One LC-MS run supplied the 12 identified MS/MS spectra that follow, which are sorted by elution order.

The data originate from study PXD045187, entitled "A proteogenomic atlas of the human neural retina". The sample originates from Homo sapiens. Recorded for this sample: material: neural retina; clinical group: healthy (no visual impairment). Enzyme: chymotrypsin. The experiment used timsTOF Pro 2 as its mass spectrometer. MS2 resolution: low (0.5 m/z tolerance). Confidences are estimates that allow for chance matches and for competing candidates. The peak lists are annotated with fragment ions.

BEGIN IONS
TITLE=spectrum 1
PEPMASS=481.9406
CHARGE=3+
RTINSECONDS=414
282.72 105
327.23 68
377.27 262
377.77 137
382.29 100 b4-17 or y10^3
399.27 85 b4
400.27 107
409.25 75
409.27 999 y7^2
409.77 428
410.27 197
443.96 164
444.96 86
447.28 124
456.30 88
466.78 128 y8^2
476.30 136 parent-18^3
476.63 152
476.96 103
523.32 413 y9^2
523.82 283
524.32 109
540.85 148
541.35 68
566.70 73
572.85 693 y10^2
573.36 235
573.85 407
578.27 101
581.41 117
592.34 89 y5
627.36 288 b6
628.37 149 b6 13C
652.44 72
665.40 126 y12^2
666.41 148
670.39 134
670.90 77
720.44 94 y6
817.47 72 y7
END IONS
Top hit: NGKVIDPKRAKAM(ox)
P(correct): 0.99
Calculated monoisotopic mass: 1442.8028 Da; Cleavages seen: 7 of 12

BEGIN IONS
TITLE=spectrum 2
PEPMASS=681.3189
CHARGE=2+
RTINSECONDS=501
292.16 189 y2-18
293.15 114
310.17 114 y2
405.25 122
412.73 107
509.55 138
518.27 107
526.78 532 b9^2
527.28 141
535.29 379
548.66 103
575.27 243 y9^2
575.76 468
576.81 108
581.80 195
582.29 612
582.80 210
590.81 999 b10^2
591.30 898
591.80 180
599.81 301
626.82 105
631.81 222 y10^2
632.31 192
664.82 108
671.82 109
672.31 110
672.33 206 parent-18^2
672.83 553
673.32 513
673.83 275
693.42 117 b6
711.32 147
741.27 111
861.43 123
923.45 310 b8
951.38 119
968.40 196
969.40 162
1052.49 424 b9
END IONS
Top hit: VITKHNDDEQY
P(correct): 0.99
Calculated monoisotopic mass: 1360.6259 Da; Cleavages seen: 6 of 10

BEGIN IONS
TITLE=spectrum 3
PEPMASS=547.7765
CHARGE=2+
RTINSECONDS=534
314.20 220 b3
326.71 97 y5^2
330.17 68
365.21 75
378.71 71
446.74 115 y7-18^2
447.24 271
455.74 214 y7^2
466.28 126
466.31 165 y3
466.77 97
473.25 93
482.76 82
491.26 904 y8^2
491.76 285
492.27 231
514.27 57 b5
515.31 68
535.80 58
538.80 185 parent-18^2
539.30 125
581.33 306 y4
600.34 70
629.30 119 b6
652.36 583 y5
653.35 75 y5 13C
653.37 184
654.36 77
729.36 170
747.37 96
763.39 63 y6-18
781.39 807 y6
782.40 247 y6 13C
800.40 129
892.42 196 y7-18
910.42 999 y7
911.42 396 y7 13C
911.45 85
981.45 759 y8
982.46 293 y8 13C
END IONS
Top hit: IAEEADRKY
P(correct): 0.99
Calculated monoisotopic mass: 1093.5404 Da; Cleavages seen: 6 of 8

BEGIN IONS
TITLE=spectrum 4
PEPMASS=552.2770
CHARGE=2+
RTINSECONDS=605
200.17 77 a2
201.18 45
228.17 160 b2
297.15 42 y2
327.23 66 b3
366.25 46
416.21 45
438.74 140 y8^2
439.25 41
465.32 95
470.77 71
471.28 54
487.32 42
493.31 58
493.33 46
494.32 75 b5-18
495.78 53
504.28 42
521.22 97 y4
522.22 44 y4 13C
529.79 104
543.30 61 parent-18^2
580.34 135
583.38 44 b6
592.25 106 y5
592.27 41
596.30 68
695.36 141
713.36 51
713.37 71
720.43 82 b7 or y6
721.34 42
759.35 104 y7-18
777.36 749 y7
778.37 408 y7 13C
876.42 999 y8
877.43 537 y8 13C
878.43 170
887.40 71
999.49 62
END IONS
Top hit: NIVGKAHSDY
P(correct): 0.99
Calculated monoisotopic mass: 1102.5407 Da; Cleavages seen: 5 of 9

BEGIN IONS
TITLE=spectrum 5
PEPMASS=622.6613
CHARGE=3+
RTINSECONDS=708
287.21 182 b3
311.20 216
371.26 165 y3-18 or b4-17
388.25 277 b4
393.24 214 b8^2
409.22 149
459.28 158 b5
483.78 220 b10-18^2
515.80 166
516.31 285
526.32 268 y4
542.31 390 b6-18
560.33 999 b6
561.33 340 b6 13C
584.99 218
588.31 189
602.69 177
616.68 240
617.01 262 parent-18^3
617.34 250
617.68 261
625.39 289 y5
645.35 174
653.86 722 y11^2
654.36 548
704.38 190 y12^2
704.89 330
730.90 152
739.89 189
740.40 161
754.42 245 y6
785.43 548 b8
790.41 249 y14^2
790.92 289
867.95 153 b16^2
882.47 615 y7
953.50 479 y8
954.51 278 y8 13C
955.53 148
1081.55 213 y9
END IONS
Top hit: TGKTATPQQAQEVHEKL
P(correct): 0.99
Calculated monoisotopic mass: 1864.9643 Da; Cleavages seen: 11 of 16

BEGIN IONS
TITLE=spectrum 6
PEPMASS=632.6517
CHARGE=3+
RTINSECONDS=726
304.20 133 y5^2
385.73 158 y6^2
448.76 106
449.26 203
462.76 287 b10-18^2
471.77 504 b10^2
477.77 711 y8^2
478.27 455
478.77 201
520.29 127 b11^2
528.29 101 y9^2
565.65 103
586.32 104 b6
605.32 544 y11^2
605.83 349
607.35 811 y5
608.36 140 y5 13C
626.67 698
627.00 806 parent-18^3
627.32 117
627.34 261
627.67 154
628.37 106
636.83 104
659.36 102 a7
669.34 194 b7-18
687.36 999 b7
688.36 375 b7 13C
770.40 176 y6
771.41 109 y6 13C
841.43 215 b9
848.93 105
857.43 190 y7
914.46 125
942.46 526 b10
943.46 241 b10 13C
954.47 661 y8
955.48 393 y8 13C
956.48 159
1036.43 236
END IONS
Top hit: SSRTPGTPGTPSYPRTPH
P(correct): 0.90
Calculated monoisotopic mass: 1894.9286 Da; Cleavages seen: 7 of 17

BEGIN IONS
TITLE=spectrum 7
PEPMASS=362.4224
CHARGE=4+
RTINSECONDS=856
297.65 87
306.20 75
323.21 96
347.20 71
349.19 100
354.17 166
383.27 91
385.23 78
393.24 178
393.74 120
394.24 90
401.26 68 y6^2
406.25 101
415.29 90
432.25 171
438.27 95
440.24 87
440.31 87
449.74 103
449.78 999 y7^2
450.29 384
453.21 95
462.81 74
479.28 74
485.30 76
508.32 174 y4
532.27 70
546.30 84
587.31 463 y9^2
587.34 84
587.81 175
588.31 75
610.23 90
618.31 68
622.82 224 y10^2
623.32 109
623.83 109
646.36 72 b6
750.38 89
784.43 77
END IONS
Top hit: MAAC(cam)DPRHGRYL
P(correct): 0.99
Calculated monoisotopic mass: 1445.6656 Da; Cleavages seen: 5 of 11

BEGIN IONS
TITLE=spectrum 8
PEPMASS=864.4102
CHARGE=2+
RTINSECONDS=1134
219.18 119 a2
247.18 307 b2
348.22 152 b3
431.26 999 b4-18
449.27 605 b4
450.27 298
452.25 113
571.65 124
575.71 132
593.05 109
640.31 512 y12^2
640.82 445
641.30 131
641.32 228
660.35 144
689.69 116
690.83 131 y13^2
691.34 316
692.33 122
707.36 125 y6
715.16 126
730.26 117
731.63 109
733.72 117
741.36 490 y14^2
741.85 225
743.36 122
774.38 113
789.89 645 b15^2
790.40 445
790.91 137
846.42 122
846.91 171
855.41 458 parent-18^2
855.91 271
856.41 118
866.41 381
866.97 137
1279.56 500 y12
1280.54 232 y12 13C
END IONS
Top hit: FVTTPGTETSETQKAM
P(correct): 0.90
Calculated monoisotopic mass: 1726.8084 Da; Cleavages seen: 5 of 15

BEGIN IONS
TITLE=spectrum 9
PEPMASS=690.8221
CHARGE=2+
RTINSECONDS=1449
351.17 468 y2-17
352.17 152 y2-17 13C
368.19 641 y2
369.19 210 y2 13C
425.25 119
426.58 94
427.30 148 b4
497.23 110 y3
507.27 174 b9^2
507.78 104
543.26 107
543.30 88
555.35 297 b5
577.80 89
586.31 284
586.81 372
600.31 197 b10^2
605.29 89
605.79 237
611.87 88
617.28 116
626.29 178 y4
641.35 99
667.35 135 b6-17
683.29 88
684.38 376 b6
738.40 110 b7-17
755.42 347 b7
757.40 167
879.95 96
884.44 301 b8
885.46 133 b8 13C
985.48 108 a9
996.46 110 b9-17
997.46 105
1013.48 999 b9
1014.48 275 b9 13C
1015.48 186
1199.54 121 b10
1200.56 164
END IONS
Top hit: AKNLQEAEEWY
P(correct): 0.99
Calculated monoisotopic mass: 1379.6357 Da; Cleavages seen: 7 of 10

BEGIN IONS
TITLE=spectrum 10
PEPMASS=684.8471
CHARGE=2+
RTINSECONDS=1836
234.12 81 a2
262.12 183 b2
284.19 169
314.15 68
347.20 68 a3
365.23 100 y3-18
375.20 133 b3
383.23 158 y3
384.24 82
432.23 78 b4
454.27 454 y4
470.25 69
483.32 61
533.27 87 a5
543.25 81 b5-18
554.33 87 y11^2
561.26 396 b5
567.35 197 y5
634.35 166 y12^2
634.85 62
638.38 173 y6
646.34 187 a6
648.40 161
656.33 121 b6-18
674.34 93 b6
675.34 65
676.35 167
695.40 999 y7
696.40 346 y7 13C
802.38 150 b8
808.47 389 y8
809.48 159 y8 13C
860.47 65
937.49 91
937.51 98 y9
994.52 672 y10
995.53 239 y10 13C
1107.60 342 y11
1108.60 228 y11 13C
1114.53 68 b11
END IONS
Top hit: TC(cam)LGELGAIAQVH
P(correct): 0.99
Calculated monoisotopic mass: 1367.6867 Da; Cleavages seen: 11 of 12

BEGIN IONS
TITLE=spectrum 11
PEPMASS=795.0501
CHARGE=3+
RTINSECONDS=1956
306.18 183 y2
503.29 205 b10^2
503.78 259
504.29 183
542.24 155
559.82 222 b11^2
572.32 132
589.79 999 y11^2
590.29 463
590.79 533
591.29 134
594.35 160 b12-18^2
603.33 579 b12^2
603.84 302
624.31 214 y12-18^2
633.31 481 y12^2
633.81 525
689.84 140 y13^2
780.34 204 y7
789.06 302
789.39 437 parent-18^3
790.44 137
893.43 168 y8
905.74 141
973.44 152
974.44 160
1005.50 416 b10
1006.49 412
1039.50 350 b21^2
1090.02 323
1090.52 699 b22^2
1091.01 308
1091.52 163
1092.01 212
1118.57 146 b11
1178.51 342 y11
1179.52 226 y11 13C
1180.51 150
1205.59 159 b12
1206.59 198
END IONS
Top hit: KVTNGAFTGEISPGMIKDCGATW
P(correct): 0.90
Calculated monoisotopic mass: 2382.1348 Da; Cleavages seen: 7 of 22

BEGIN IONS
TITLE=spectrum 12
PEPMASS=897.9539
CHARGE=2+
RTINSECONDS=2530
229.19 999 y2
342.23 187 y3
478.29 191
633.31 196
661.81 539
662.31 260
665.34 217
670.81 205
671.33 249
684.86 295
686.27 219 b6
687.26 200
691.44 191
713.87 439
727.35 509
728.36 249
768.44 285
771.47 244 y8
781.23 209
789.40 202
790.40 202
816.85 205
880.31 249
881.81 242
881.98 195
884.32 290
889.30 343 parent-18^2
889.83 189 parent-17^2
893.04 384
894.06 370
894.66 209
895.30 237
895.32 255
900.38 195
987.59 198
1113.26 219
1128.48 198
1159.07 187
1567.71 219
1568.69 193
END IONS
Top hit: AC(cam)PNQDPLQGTTGLIPL
P(correct): 0.90
Calculated monoisotopic mass: 1793.8982 Da; Cleavages seen: 4 of 16